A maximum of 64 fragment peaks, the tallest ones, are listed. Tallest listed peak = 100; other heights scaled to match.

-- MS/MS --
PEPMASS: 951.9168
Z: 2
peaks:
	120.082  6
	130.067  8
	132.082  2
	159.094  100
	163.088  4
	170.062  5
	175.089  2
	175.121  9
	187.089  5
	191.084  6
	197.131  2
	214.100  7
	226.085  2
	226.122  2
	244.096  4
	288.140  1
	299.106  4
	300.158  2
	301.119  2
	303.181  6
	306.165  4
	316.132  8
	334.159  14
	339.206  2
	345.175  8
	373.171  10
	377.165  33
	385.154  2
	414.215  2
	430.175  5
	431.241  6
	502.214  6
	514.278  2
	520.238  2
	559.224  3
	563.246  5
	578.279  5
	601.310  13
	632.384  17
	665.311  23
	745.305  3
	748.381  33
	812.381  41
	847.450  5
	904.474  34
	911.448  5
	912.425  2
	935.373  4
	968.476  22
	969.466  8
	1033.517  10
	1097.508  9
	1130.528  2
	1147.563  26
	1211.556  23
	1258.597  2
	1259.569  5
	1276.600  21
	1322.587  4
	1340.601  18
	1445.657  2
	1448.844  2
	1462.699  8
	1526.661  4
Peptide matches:
1) (+43.01)-FWWENEGVFSM(+15.99)QQR (very likely)
Molecular formula: C86H115N23O25S | Monoisotopic mass: 1901.8155 Da | Backbone bonds with an ion: 13 of 13 | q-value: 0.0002 | Taxon: Homo sapiens | Neutral mass: 1901.819 Da | Stretches of unproven order: none
Assigned peaks: y_1 175.121 | y_2 303.181 | y_3 431.241 | y_4 578.279 | y_5 665.311 | y_6 812.381 | y_7 911.448 | y_8 968.476 | y_9 1097.508 | y_10 1211.556 | y_11 1340.601 | b_1 191.084 | b_2 377.165 | b_3 563.246 | b_6 935.373 | y_3-NH3 414.215 | y_4-CH4SO 514.278 | y_5-CH4SO 601.310 | y_6-CH4SO 748.381 | y_7-CH4SO 847.450 | y_8-CH4SO 904.474 | y_9-CH4SO 1033.517 | y_10-CH4SO 1147.563 | y_11-CH4SO 1276.600 | y_11-H2O 1322.587 | a_1 163.088 | int EN-H2O 226.085 | int EN 244.096 | int WE-CO 288.140 | int NEG 301.119 | int WE 316.132 | int WW-CO 345.175 | int WW 373.171 | int WEN 430.175 | int WWE 502.214 | int WENE 559.224 | imm. F 120.082 | imm. W 159.094

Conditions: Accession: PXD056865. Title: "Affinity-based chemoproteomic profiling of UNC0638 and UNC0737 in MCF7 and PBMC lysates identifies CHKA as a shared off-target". The biological source of the sample is Homo sapiens. Experimental condition: strain: peripheral blood mononuclear cells; material: whole cell lysate; extract: affinity pull-down on immobilised UNC0965 (biotinylated UNC0638). Protease for the digest: trypsin. Instrument for these spectra: Q Exactive. Peaks come from MaxQuant's processed lists, in which most multiply charged fragments are given as 1+.